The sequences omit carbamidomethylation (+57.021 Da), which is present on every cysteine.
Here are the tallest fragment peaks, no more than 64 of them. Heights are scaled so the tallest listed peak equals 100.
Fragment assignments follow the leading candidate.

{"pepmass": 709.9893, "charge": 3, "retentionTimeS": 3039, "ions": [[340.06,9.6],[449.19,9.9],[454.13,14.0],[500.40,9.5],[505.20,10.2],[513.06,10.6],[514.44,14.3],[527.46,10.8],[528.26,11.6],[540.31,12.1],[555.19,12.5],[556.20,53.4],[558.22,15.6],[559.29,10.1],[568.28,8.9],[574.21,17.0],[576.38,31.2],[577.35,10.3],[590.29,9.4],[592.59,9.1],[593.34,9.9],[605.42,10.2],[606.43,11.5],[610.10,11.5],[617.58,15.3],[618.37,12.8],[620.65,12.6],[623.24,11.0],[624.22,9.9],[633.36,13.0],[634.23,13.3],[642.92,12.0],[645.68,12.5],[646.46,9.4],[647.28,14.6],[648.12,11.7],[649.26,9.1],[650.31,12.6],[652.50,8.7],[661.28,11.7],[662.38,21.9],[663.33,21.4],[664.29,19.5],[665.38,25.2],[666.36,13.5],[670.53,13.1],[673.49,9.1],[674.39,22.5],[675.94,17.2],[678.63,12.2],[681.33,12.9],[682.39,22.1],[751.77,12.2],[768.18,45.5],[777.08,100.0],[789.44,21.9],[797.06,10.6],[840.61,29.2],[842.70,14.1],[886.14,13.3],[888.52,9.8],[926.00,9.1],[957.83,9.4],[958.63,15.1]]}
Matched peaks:
y4+ 449.19
y7+ +LNL 789.44
y8+ +V 888.52
y14++ 777.08
y15++ +M 842.70
y16++ +S 886.14
b7+ 576.38
b14++ 670.53
b17++ +LNL 840.61
b7-H2O+ 558.22
b7+ iso1 577.35
Possible sequences:
1. SGAAASMPGM[+15.9949]M[+15.9949]DTVLNLGMNK | 85%
Molecular formula: C85H146N24O31S4 | Precursor mass error: -0.4 ppm | Bonds covered: 6 of 20 | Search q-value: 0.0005 | Organism: Trypanosoma cruzi | Neutral mass: 2126.946 Da | Order taken from the database: S1-A5, P8-T13, L15-L17, G18-K21

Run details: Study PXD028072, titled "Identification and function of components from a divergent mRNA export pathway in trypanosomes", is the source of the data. Material from Trypanosoma cruzi Dm28c was analysed. Recorded for this sample: strain: Dm28c; genotype: wild type. Digestion of the proteins employed trypsin. Data were collected on LTQ Orbitrap XL ETD. Fragment m/z values are accurate only to about 0.5.